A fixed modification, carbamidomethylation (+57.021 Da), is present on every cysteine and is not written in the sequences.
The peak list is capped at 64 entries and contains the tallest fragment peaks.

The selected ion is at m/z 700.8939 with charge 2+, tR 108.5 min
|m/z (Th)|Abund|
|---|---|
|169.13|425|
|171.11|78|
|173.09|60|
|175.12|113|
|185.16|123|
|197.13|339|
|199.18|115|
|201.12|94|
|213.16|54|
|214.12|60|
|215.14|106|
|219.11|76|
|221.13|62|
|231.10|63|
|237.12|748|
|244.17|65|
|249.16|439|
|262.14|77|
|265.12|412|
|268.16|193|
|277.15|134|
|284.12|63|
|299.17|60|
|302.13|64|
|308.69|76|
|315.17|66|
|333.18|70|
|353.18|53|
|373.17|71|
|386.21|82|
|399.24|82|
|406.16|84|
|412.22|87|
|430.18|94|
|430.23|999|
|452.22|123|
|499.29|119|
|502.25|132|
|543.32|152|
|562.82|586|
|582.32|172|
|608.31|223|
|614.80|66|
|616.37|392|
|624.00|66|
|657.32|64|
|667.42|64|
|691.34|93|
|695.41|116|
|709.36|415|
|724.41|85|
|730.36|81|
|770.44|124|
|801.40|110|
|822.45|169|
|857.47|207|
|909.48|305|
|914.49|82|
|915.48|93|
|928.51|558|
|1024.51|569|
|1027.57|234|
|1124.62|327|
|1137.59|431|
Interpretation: LYPVASNLIPADK
Estimated confidence: 0.99
Not ruled out: none found
PTMs: none; Chemical formula: C65H105N15O19; Theoretical neutral mass: 1399.7711 Da; Error: +1.5 ppm; Share of listed intensity explained: 38%; Backbone bonds with an ion: 9 of 12; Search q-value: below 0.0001; From protein: Sulfur oxidation protein SoxB (soxB, O67671); Residues: 354-366; Stretches of unproven order: L1-Y2, N7-L8, D12-K13
Peak identities:
249.16: a2
262.14: y2
268.16: internal-PVA
277.15: b2
284.12: internal-PAD
315.17: y3-H2O
333.18: y3
412.22: y4-H2O
430.23: y4
543.32: y5
562.82: y11(2+)
582.32: internal-PVASNL
770.44: y7
857.47: y8
928.51: y9
1027.57: y10
1124.62: y11
Further peaks fit a co-eluting peptide: TYIDSLTGVYNR/2 at m/z 701.35, with y1 175.12, b2 265.12, y3 452.22, y5 608.31, y6 709.36, y7 822.45, y8 909.48, y9 1024.51, y10 1137.59

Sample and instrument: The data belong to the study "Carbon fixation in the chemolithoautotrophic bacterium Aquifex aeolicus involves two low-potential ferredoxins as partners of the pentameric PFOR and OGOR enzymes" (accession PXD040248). Species of origin: Aquifex aeolicus. The sample: strain: VF5; material: cells; medium: SME mineral medium with thiosulfate under H2/CO2; time: late exponential phase; extract: total protein extract (5% SDS), S-Trap digestion. The digest was prepared with trypsin. Mass spectrometer Q Exactive, fragmentation HCD.